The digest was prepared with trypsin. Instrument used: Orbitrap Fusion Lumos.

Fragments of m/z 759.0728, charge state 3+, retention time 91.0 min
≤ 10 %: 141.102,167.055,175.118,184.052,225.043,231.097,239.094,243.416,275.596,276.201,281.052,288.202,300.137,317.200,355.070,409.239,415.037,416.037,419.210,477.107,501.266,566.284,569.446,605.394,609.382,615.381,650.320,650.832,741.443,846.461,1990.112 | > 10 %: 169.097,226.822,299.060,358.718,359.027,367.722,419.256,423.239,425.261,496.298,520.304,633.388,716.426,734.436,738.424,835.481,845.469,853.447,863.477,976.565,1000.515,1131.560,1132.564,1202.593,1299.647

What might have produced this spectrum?
(tmtpro)-NTITELPAMFDELAHIR
Estimated confidence: 99%
Other possibilities: none in contention

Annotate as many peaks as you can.
863.477 b(5)+; 1299.647 y(11)+; 520.304 b(2)+; 1000.515 y(8)+; 633.388 b(3)+; 853.447 y(7)+; 976.565 b(6)+; 716.426 b(4)-H2O+; 738.424 y(6)+; 1202.593 y(10)+; 169.097 PA internal; 734.436 b(4)+; 1132.564 y(9)+ 13C; 1131.560 y(9)+; 496.298 y(4)+; 419.256 b(1)+; 845.469 b(5)-H2O+; 425.261 y(3)+; 835.481 a(5)+; 141.102 PA-CO internal; 609.382 y(5)+; 605.394 a(3)+; 300.137 PAM internal; 615.381 b(3)-H2O+; 231.097 TE internal; 566.284 y(9)++; 175.118 y(1)+; 288.202 y(2)+